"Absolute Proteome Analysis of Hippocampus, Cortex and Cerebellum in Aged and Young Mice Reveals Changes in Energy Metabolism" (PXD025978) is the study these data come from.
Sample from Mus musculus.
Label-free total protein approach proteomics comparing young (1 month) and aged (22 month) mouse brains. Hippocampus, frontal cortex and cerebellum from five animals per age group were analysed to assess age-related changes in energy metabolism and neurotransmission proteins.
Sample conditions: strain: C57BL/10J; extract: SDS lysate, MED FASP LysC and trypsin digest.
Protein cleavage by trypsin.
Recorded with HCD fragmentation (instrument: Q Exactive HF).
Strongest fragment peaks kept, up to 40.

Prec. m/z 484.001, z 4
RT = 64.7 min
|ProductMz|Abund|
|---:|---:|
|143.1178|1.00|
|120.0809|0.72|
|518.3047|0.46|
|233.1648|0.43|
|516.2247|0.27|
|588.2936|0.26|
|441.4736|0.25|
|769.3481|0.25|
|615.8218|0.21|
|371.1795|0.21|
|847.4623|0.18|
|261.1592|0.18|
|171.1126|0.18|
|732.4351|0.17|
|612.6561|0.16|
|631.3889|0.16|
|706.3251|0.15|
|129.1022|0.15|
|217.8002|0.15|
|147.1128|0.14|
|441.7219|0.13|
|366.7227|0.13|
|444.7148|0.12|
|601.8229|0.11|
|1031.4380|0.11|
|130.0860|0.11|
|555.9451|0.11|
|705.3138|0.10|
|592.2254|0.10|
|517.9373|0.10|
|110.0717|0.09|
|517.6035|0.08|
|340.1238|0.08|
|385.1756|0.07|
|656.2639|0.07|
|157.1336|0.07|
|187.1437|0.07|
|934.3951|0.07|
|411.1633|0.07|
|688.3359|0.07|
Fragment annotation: 120.08 imm(F); 129.10 y1-18; 130.09 y1-17; 143.12 a2; 147.11 y1; 171.11 b2; 233.16 int. LF-28; 261.16 int. LF; 366.72 y6^2; 385.18 b7^2; 441.47 y15^4; 441.72 y15^4 13C; 517.60 y13^3; 517.94 y13^3 13C; 518.30 y4; 555.95 y14^3; 588.29 y15^3; 631.39 y5; 656.26 int. PDDRDG; 732.44 y6; 769.35 b7; 847.46 y7
Sequence: GIPDDRDGLFDTIQRSK, high
PTMs: none
Calculated mass: 1931.9701 Da
Matched intensity: 71%
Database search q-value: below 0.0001
Protein: Ubiquitin carboxyl-terminal hydrolase 9X (Usp9x, P70398)
Protein positions: 2361-2377
Neutral mass: 1931.975 Da
Residues the ladder does not order: G1-I2, D5-D7, G8-F10, Q14-S16